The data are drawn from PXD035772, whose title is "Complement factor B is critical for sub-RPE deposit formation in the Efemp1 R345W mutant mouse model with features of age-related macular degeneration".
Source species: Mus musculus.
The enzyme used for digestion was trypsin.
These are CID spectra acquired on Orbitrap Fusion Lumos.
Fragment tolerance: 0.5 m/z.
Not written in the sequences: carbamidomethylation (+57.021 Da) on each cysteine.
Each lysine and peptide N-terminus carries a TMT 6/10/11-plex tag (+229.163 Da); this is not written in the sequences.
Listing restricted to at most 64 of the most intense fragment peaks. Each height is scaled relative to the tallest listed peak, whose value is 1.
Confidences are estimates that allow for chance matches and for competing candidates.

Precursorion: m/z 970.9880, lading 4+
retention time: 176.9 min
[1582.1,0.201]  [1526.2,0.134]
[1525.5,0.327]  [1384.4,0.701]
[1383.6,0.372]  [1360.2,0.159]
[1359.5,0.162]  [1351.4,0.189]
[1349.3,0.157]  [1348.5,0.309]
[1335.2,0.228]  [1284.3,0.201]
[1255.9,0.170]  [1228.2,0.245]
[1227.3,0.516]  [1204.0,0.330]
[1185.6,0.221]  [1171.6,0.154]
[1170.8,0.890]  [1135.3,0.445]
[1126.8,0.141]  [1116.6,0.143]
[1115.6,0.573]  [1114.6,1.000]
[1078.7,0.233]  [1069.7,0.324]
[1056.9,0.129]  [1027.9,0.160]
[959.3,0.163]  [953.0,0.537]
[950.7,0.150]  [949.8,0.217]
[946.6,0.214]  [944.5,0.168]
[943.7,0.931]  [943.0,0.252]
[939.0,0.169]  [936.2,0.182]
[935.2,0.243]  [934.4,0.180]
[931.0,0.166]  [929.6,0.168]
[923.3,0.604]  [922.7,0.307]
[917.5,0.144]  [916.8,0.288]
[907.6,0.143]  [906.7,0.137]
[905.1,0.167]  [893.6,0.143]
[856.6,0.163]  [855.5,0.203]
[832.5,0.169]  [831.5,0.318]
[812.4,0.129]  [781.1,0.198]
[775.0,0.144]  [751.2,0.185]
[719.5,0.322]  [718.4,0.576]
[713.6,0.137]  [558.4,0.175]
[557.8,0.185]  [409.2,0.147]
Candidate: DVNPSILFSSQQEHQDTLALGGQ[Deamidated]APADLPPDHPR
Confidence: 70%
Alternatives: DVNPSILFSSQQEHQ[Deamidated]DTLALGGQAPADLPPDHPR (5%); DVNPSILFSSQ[Deamidated]QEHQDTLALGGQAPADLPPDHPR (5%); DVNPSILFSSQQ[Deamidated]EHQDTLALGGQAPADLPPDHPR (5%)
Same sequence; the site is what is uncertain.
Organism: Mus musculus
Peak annotations for the leading candidate: 409.2 (y3), 557.8 (y10++), 718.4 (y6), 719.5 (y6 13C), 831.5 (y7), 832.5 (y7 13C), 855.5 (b6), 905.1 (y18-H2O++), 906.7 (b14++), 946.6 (y8), 1069.7 (b17-H2O++), 1078.7 (b17++), 1114.6 (y10), 1135.3 (b18++), 1170.8 (b19++), 1185.6 (y11), 1204.0 (b32+++), 1227.3 (b20++), 1255.9 (b21++), 1284.3 (b22++), 1348.5 (b23++), 1383.6 (y26++), 1384.4 (b24++), 1525.5 (b27++)